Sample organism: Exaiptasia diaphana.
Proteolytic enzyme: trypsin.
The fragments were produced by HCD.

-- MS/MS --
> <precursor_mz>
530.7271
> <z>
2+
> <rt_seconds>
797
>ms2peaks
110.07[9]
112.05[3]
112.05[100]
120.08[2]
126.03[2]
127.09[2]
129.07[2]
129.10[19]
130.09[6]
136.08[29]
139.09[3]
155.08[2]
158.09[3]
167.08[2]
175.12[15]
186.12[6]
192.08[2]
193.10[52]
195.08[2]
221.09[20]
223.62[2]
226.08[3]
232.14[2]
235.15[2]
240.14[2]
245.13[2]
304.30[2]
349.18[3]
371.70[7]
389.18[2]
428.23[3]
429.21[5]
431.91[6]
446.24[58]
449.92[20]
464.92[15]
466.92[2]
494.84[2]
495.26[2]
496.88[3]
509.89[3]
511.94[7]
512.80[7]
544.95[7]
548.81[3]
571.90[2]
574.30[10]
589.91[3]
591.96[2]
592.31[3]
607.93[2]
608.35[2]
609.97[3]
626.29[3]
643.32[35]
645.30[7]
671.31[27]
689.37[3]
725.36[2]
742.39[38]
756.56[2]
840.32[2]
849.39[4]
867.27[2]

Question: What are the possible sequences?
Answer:
* GYVS(ph)QPSSR: 99%

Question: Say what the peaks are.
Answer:
mz,ion
136.08,imm Y
158.09,y1-NH3
175.12,y1
193.10,a2
221.09,b2
223.62,y4(2+)
245.13,y2-NH3
349.18,y3
371.70,y7-H3PO4(2+)
389.18,b4-H3PO4
428.23,y4-H2O
429.21,y4-NH3
446.24,y4
574.30,y5
643.32,y6-H3PO4
742.39,y7-H3PO4